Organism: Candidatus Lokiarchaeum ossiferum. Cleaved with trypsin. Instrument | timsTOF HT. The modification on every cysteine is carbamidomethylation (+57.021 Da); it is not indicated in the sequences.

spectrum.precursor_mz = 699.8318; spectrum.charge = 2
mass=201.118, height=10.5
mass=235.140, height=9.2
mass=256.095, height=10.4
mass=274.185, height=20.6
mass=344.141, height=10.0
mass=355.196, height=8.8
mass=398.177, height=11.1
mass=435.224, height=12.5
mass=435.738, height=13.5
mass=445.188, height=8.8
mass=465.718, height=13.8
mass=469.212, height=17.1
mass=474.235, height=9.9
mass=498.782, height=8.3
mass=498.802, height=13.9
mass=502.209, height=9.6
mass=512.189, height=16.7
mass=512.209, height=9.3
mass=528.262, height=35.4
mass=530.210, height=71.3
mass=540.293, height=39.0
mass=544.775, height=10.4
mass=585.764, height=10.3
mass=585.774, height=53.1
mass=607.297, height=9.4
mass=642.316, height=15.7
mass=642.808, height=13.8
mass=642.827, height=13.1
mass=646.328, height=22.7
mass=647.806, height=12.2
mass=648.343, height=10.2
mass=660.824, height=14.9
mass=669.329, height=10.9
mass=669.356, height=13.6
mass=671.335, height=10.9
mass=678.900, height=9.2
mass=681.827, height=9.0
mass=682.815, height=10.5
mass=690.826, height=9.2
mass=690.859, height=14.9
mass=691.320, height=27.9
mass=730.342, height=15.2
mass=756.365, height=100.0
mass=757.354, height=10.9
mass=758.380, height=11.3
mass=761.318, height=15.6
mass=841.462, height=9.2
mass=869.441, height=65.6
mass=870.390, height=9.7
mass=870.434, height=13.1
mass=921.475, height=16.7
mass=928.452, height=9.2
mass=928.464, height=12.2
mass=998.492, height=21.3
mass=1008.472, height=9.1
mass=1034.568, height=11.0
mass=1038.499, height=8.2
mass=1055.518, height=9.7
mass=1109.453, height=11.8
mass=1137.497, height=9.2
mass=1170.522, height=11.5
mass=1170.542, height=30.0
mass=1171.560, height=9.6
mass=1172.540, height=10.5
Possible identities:
1) DLDGEISEEHVR - almost certain
Modified residues: none | From protein: GTP-binding protein (NEF87_004402, A0ABY6HZ16) | Residues: 128-139 | Protein's organism: Candidatus Lokiarchaeum | Measured neutral mass: 1397.649 Da
Peak identities: 274.185 y2+ | 344.141 b3+ | 435.224 y7++ | 512.189 b5-H2O+ | 528.262 y9++ | 530.210 b5+ | 540.293 y4+ | 585.774 y10++ | 642.316 y11++ | 669.329 y5+ | 690.826 precursor-H2O++ | 691.320 precursor-NH3++ | 756.365 y6+ | 869.441 y7+ | 998.492 y8+ | 1038.499 y9-NH3+ | 1055.518 y9+ | 1170.542 y10+